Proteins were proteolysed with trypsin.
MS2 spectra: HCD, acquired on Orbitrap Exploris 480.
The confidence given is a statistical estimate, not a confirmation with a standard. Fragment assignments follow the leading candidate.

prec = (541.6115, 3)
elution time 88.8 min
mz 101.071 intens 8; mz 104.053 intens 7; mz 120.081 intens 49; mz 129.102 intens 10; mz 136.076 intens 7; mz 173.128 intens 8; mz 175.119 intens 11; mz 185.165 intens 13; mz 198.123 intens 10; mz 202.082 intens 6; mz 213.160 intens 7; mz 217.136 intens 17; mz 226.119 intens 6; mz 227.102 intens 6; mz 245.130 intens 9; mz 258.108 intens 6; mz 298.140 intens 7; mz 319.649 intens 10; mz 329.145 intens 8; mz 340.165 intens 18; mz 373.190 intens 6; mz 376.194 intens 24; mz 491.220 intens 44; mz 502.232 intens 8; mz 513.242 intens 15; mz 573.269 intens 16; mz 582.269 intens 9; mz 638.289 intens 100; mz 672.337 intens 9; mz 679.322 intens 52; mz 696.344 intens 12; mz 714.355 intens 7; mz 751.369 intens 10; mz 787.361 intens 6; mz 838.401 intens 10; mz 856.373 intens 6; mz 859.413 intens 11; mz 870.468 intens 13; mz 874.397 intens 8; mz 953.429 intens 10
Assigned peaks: 175.119 -> y1 | 582.269 -> y4 | 679.322 -> y5 | 340.165 -> y5++ | 202.082 -> b2 | 104.053 -> imm. M | 120.081 -> imm. F
First choice: NSALTSTGLVPFMER (prob. 90%)
Modifications: none | Elemental formula: C70H115N19O23S | Calculated mass: 1621.8134 Da | Bonds covered: 4 of 14 | Measured neutral mass: 1621.813 Da | Order taken from the database: N1-S2, A3-V10, F12-E14
Probable co-eluting peptide: MLQEAVDSLFDNSR/3 at m/z 542.26, with 245.130 -> b2 | 373.190 -> b3 | 376.194 -> y3 | 491.220 -> y4 | 502.232 -> b4 | 573.269 -> b5 | 638.289 -> y5 | 672.337 -> b6 | 751.369 -> y6 | 787.361 -> b7 | 838.401 -> y7 | 874.397 -> b8 | 953.429 -> y8